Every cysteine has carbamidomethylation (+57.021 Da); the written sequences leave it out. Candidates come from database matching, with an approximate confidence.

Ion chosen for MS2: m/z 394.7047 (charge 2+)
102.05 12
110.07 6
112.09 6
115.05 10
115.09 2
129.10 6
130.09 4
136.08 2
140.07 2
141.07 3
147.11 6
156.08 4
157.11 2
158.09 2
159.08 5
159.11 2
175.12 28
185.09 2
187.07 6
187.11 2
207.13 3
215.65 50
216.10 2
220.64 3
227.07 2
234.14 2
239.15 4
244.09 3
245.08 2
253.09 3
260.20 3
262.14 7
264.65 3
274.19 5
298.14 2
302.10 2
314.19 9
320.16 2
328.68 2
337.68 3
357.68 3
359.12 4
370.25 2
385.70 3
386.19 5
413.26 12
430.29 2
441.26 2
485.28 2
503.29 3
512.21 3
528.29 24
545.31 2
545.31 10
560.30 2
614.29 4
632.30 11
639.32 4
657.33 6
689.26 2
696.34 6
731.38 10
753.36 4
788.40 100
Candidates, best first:
- GGEDVRR | likely
Precursor neutral mass: 787.395 Da
Marked peaks: 788.40 [prec], 175.12 [y1], 528.29 [y4-NH3], 413.26 [y3-NH3], 102.05 [Imm-E], 545.31 [y4], 115.05 [b2], 731.38 [y6], 314.19 [y2-NH3], 657.33 [y5-NH3], 112.09 [Imm-R-NH3], 386.19 [prec-NH3(2+)], 614.29 [b6], 359.12 [b4], 357.68 [y6-NH3(2+)], 244.09 [b3], 337.68 [y5(2+)], 264.65 [y4-NH3(2+)], 385.70 [prec-H2O(2+)], 430.29 [y3], 216.10 [a3], 302.10 [GED internal], 158.09 [y1-NH3], 157.11 [y1-H2O], 328.68 [y5-H2O(2+)]

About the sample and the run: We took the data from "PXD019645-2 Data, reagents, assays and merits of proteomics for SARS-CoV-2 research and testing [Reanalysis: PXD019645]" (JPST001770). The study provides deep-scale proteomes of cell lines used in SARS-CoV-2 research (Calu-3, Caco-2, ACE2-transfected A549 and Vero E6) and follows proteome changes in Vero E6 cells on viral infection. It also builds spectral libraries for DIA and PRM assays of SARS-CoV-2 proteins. Cleaved with trypsin. Acquisition instrument: Orbitrap Fusion Lumos.